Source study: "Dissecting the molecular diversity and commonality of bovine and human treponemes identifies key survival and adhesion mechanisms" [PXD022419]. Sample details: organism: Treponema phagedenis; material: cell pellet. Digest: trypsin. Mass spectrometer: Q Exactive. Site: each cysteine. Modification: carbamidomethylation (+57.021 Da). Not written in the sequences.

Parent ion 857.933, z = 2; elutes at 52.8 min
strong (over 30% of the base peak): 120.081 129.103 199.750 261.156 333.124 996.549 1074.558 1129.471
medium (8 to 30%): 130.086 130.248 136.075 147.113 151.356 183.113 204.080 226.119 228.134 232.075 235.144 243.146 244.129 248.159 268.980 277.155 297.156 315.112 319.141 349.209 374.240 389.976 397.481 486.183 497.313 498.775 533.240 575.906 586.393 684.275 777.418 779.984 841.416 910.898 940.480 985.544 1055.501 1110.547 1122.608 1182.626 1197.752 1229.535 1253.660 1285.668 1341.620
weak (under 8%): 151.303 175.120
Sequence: CATLSWHSADVLLNK (99%)
Intensity explained: 40%
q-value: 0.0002
Precursor neutral mass: 1713.851 Da
Fragment annotation:
m/z 147.113: y1
m/z 261.156: y2
m/z 374.240: y3
m/z 586.393: y5
m/z 996.549: y9
m/z 498.775: y9^2
m/z 1182.626: y10
m/z 232.075: b2
m/z 333.124: b3
m/z 533.240: b5
m/z 1129.471: b10
m/z 1341.620: b12
m/z 129.103: y1-H2O
m/z 130.086: y1-NH3
m/z 243.146: y2-H2O
m/z 244.129: y2-NH3
m/z 315.112: b3-H2O
m/z 204.080: a2